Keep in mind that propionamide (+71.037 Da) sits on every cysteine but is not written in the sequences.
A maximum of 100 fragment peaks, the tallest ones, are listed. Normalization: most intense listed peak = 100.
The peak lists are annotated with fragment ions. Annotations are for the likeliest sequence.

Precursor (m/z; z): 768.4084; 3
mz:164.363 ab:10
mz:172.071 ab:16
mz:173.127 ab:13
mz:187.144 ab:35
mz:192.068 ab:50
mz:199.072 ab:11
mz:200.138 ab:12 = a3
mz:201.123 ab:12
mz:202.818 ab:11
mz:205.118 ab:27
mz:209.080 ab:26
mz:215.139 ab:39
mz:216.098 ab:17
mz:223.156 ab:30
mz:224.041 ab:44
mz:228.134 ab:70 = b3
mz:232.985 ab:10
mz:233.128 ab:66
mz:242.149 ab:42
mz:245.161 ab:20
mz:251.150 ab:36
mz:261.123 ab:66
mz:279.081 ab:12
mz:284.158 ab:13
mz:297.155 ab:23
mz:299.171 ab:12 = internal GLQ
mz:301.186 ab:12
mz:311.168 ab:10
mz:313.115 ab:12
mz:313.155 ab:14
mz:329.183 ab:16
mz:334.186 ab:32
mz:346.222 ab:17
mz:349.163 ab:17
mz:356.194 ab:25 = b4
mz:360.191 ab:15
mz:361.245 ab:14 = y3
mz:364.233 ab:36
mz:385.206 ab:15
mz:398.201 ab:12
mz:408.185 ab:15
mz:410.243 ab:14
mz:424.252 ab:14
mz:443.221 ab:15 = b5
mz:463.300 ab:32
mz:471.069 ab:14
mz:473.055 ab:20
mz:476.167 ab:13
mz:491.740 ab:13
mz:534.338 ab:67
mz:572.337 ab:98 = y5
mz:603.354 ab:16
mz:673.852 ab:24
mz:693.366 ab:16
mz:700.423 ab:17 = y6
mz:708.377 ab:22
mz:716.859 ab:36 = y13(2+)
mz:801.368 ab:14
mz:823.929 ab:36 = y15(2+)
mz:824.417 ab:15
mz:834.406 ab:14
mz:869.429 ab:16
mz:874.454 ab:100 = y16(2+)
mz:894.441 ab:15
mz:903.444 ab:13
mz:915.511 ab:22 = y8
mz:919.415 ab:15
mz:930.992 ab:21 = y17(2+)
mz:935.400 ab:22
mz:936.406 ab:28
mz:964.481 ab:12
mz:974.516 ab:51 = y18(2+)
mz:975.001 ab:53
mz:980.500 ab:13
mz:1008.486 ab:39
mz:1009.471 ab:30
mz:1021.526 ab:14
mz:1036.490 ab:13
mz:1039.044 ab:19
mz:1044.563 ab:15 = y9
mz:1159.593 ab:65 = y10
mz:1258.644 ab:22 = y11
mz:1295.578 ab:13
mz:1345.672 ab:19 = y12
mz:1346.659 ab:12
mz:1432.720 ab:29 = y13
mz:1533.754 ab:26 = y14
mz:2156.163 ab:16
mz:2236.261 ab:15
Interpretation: GGLQSITLTSSVDESQKPNTLK
ID confidence: 0.99
Competing matches: none close
Modifications: none
Calculated monoisotopic mass: 2302.2016 Da
Share of listed intensity explained: 32%
Precursor neutral mass: 2302.203 Da

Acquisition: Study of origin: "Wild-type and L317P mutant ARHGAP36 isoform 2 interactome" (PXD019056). Derived from Mus musculus. The study asks which proteins preferentially bind active ARHGAP36 isoform 2, a Gli-activating GAP-like protein. NIH-3T3 fibroblasts were retrovirally transduced with LAP-tagged wild-type or inactive L317P mutant ARHGAP36, and interactors were isolated by tandem affinity purification and compared by spectral counting. Sample conditions: strain: NIH-3T3; material: fibroblast cells; treatment: retroviral transduction of ARHGAP36-LAP; time: 24 hours after transduction; medium: DMEM with 10% calf serum; extract: LAP tandem affinity purification (anti-GFP and S-protein beads), on-bead digest. The digest was prepared with trypsin.